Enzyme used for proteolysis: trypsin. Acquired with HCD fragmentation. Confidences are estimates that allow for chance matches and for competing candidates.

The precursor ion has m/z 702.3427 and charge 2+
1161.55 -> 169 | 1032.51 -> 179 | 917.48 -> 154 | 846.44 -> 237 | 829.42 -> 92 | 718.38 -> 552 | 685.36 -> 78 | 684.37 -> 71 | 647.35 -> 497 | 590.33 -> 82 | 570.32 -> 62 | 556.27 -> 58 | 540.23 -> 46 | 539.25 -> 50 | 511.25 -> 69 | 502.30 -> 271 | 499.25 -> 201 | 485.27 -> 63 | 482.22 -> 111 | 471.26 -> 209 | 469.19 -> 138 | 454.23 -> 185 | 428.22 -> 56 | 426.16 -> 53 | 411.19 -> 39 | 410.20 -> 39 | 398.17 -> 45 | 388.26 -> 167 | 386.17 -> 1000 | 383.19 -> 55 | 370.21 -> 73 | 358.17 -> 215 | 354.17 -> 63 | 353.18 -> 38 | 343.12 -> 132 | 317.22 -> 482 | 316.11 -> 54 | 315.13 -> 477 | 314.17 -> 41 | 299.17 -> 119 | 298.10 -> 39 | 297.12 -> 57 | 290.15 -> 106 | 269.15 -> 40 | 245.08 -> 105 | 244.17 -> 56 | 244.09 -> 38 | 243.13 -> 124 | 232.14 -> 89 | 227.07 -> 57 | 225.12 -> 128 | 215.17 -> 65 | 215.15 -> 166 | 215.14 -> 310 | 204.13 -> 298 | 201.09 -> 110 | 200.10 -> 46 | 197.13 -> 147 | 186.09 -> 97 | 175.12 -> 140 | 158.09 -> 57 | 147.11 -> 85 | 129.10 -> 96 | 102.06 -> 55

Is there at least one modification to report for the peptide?
No modifications to list.

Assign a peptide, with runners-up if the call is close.
ELEDAQAGSGTIGR - confident

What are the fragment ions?
102.06 a1
158.09 y1-NH3
175.12 y1
215.14 a2
225.12 b2-H2O
232.14 y2
243.13 b2
298.10 internal-EDA-H2O
315.13 internal-DAQ
316.11 internal-EDA
354.17 b3-H2O
386.17 internal-DAQA
469.19 b4-H2O
540.23 b5-H2O
590.33 y6
647.35 y7
718.38 y8
829.42 y9-NH3
846.44 y9
917.48 y10
1032.51 y11
1161.55 y12

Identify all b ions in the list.
b2.

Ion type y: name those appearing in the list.
y1, y2, y6, y7, y8, y9, y10, y11 and y12.